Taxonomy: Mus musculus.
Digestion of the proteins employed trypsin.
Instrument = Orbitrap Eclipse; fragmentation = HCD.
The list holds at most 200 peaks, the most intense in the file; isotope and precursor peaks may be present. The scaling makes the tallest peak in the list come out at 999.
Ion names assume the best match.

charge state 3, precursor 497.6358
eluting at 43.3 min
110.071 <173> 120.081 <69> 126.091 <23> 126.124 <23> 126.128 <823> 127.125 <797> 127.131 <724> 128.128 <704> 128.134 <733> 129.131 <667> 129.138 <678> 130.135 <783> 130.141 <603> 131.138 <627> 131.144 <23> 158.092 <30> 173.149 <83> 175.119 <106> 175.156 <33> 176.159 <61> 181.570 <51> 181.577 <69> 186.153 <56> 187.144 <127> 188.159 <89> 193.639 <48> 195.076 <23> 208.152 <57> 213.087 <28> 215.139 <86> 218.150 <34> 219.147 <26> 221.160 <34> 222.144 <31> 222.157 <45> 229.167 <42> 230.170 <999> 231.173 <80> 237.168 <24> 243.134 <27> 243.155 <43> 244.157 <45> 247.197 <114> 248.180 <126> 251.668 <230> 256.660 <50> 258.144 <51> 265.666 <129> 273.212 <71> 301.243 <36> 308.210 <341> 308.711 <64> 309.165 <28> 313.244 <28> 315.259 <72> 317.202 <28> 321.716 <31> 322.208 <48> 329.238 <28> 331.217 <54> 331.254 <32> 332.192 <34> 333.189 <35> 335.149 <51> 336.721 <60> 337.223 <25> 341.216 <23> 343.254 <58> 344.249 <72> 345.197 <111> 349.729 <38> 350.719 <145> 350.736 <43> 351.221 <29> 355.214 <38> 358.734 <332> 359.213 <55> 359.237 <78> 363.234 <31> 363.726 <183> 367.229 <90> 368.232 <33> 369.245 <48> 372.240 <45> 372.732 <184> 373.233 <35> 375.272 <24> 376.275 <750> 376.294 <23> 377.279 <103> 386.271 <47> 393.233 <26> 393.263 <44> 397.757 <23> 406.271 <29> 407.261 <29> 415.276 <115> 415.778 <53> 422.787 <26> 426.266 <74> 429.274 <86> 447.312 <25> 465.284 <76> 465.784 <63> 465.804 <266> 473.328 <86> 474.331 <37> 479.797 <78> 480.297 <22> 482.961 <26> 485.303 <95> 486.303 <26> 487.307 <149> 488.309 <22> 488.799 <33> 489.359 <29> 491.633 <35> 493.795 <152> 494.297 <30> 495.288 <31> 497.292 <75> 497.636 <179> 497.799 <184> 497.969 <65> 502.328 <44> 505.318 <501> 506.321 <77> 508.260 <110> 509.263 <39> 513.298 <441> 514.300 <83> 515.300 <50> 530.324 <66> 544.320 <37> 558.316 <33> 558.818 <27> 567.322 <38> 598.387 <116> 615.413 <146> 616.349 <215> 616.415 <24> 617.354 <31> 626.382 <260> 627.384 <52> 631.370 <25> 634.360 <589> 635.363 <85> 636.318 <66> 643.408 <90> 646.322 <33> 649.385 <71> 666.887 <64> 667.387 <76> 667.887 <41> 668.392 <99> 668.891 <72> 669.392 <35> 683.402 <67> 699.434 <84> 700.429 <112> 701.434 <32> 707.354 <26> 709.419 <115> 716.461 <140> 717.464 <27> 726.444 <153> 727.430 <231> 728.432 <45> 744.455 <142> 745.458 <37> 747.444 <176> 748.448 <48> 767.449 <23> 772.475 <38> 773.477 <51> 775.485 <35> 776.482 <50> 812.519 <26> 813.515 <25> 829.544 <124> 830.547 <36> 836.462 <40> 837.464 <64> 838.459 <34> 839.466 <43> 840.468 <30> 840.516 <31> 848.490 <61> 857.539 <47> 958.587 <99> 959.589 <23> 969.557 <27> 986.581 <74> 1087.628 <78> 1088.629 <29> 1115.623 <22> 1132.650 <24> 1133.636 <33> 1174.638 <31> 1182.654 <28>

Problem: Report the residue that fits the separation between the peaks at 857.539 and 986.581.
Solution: The gap comes to 129.042. The residue that fits is glutamate (E), residue mass 129.043.

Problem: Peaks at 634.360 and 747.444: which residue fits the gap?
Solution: The spacing of 113.084 matches leucine or isoleucine (L/I), whose residue mass is 113.084.

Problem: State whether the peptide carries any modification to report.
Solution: Yes. On the peptide: a TMT 6/10/11-plex tag on the N-terminus and a TMT 6/10/11-plex tag on K9.

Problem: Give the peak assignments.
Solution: tag reporter at 126.124; tag reporter at 126.128; tag reporter at 127.125; tag reporter at 127.131; tag reporter at 128.128; tag reporter at 128.134; tag reporter at 129.131; tag reporter at 129.138; tag reporter at 130.135; tag reporter at 130.141; tag reporter at 131.138; tag reporter at 131.144; internal LT-CO at 187.144; b1^2 at 193.639; internal LT at 215.139; whole tag at 230.170; whole tag iso1 at 231.173; internal LE at 243.134; y2-H2O^2 at 244.157; b3-H2O^2 at 256.660; internal GSL at 258.144; b3^2 at 265.666; b4^2 at 322.208; b5-H2O^2 at 363.726; b5^2 at 372.732; b5^2 iso1 at 373.233; y1 at 376.275; y1 iso1 at 377.279; b1 at 386.271; b2-NH3 at 426.266; b6^2 at 429.274; y2-H2O at 487.307; y2-H2O iso1 at 488.309; p-H2O^3 at 491.633; b7^2 at 493.795; b7^2 iso1 at 494.297; p^3 at 497.636; p^3 iso1 at 497.969; a3 at 502.328; y2 at 505.318; y2 iso1 at 506.321; b3-NH3 at 513.298; b3-NH3 iso1 at 514.300; b3-NH3 iso2 at 515.300; b3 at 530.324; b8^2 at 558.316; b8^2 iso1 at 558.818; a4 at 615.413; y3-H2O at 616.349; a4 iso1 at 616.415; y3-H2O iso1 at 617.354; b4-NH3 at 626.382; b4-NH3 iso1 at 627.384; y3 at 634.360; y3 iso1 at 635.363; b4 at 643.408; a5 at 716.461; a5 iso1 at 717.464; b5-H2O at 726.444; b5-NH3 at 727.430; b5-NH3 iso1 at 728.432; b5 at 744.455; b5 iso1 at 745.458; y4 at 747.444; y4 iso1 at 748.448; a6 at 829.544; a6 iso1 at 830.547; b6-NH3 at 840.516; y5 at 848.490; b6 at 857.539; a7 at 958.587; a7 iso1 at 959.589; b7-NH3 at 969.557; b7 at 986.581; y8-H2O at 1087.628; y8-H2O iso1 at 1088.629; b8 at 1115.623

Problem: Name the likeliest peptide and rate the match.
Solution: (tmt)-RGSLTLEEK(tmt), confident, 99%

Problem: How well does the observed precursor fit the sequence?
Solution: The calculated m/z comes out at 497.6363, for an error of -0.9 ppm.

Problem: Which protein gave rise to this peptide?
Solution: SCY1-like protein 2 (Scyl2, Q8CFE4), residues 675 to 683.

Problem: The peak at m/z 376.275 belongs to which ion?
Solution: The peak at m/z 376.275 comes from y1, that is, the last residue (K), charge 1+.

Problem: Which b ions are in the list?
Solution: b1, b3, b4, b5, b6, b7 and b8.